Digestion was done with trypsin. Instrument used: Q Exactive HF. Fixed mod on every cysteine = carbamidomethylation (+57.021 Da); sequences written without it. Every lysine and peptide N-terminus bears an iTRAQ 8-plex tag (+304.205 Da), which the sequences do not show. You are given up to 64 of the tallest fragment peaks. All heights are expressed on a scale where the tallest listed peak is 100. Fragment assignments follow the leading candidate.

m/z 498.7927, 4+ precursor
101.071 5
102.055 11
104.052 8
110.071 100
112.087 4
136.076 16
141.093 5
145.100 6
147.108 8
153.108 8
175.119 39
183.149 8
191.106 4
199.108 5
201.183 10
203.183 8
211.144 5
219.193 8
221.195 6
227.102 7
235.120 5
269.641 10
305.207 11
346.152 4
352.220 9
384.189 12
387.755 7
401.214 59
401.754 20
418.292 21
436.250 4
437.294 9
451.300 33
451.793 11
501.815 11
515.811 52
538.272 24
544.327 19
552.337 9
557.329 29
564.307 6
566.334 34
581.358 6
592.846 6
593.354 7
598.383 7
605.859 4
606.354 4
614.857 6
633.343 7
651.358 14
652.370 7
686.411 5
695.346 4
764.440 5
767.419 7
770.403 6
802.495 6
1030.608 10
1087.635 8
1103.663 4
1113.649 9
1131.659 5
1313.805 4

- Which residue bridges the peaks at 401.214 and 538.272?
  The spacing of 137.058 matches histidine (H), whose residue mass is 137.059.

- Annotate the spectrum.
  102.055: imm E, 110.071: imm H, 112.087: imm R-NH3, 175.119: y1+, 183.149: int. PL-CO, 199.108: int. TP, 211.144: int. PL, 227.102: int. PE, 235.120: int. HP, 269.641: y4++, 352.220: b3++, 384.189: y3-NH3+, 401.214: y3+, 401.754: b4++, 418.292: b1+, 451.300: b5++, 515.811: b6++, 538.272: y4+, 557.329: b7-H2O++, 566.334: b7++, 605.859: b8-H2O++, 606.354: b8-NH3++, 614.857: b8++, 633.343: y5-H2O+, 651.358: y5+, 686.411: b3-NH3+, 764.440: y6+, 802.495: b4+, 1030.608: b6+, 1103.663: a7+, 1113.649: b7-H2O+, 1131.659: b7+

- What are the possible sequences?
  {"LREVVETPLLHPER": "99%"}